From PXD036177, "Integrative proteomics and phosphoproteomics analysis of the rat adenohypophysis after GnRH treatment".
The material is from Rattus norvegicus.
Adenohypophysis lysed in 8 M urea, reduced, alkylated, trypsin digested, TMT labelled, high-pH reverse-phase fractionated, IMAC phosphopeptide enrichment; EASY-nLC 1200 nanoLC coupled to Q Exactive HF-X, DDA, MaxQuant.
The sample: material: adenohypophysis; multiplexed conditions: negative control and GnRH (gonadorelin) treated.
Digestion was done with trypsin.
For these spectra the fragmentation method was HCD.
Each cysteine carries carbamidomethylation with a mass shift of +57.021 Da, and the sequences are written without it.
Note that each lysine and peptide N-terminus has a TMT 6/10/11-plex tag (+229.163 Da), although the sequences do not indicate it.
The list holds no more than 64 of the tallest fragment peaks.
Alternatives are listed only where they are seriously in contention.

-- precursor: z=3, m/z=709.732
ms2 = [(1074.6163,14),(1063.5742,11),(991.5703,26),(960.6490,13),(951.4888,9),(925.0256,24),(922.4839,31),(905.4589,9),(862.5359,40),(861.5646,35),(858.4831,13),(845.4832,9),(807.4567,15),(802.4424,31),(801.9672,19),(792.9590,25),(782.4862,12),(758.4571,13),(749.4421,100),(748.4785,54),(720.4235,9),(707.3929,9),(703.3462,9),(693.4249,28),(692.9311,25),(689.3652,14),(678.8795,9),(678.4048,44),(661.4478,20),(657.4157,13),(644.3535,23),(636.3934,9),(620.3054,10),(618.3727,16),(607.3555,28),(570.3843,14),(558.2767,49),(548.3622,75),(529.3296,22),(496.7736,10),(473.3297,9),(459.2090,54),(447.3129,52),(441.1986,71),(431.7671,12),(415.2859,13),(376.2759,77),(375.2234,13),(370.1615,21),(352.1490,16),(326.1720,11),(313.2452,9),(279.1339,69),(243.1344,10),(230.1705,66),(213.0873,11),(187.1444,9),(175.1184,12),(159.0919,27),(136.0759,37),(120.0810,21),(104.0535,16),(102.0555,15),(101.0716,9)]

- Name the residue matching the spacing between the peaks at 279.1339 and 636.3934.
  The spacing of 357.2595 matches lysine (K) with a TMT 6/10/11-plex tag, whose residue mass is 357.2579.

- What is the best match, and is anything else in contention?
  1. TYLAALETLDNGKPY - almost certain

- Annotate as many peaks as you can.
  imm. E at 102.06, imm. Y at 136.08, tag ion at 230.17, y2 at 279.13, internal-ETLD at 459.21, internal-NGK at 529.33, y3 at 636.39, internal-DNGK at 644.35, b4 at 678.40, b5 at 749.44, y5 at 807.46, b6 at 862.54, y6-NH3 at 905.46, y6 at 922.48, b13 2+ at 925.03, b7 at 991.57, b8-H2O at 1074.62

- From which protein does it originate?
  Aldehyde dehydrogenase, mitochondrial (Aldh2, P11884), residues 119 to 133.

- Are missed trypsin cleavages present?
  Zero.

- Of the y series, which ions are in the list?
  y2, y3, y5 and y6.

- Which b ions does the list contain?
  b4, b5, b6, b7 and b13.